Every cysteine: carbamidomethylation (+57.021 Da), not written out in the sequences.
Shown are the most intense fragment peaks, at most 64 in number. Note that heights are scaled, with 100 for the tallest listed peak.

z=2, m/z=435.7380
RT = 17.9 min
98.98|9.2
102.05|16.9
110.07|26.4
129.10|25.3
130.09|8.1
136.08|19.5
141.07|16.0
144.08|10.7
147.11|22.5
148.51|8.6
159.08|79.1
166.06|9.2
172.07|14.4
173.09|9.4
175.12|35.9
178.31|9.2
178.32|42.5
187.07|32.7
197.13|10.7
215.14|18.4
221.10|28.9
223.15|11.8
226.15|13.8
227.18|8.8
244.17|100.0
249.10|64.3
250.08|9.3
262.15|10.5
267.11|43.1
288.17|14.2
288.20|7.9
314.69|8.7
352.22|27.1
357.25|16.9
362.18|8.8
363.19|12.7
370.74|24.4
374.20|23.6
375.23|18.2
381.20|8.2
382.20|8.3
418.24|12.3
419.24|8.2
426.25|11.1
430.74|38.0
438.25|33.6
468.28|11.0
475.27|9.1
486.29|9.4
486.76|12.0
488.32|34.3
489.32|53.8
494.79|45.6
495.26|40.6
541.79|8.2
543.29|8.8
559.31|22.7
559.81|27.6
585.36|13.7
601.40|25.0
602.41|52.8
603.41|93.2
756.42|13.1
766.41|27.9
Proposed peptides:
* NGNVEIPK | 0.90
Elemental formula: C37H63N11O13 | Monoisotopic mass: 869.4607 Da | Intensity explained: 18% | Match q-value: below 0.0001 | Observed mass: 869.461 Da
Fragment ions:
244.17	y2
129.10	y1-H2O
147.11	y1
357.25	y3
102.05	immonium E
172.07	b2
226.15	y2-H2O
585.36	y5
756.42	y7
468.28	y4-H2O
144.08	a2
486.29	y4
130.09	y1-NH3

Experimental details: Sample conditions: organism: Homo sapiens; method: Orbitrap Fusion Lumos, trypsin digest, EThcD. Enzymatic digestion was performed using trypsin. The method of fragmentation was HCD.